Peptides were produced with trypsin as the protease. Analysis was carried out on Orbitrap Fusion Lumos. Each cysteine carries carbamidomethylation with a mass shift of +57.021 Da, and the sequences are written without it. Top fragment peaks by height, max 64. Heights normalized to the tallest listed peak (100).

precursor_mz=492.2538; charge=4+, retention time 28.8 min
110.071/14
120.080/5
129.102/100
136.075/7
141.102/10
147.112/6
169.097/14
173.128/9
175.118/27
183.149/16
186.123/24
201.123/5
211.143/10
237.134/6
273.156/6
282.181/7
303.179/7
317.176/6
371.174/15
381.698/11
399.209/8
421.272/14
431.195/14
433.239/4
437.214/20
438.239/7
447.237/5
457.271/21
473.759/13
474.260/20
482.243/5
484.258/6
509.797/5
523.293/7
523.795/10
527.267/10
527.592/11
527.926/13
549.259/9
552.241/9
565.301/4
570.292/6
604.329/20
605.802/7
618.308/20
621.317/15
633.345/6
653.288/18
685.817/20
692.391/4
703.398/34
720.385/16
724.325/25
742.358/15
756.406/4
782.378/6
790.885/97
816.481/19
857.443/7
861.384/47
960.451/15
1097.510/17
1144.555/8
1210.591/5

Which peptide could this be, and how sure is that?
#1 ISGKPLCIHVHATDFDR, near certain, 99%

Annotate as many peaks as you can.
{"y1": 175.12, "y3": 437.21, "y4": 552.24, "y5": 653.29, "y6": 724.33, "y7": 861.38, "y7 2+": 431.20, "y8": 960.45, "y9": 1097.51, "y9 2+": 549.26, "y10": 1210.59, "y10 2+": 605.80, "y11 2+": 685.82, "y12 2+": 742.36, "y13 2+": 790.89, "y13 3+": 527.59, "y14 3+": 570.29, "y16 3+": 618.31, "b2": 201.12, "b7": 756.41, "y13-NH3 2+": 782.38, "a2": 173.13, "internal PL-CO": 183.15, "internal GK": 186.12, "internal PL": 211.14, "internal HV": 237.13, "internal SGK": 273.16, "internal PLC": 371.17, "internal PLCI": 484.26, "internal PLCIH": 621.32, "internal PLCIHV": 720.39, "immonium H": 110.07, "immonium F": 120.08, "y13 3+ iso1": 527.93}

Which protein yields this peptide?
4-alpha-glucanotransferase (CUC04_01375, A0A2G9IEJ7), residues 158 to 174; number of other genes with the same peptide: 13.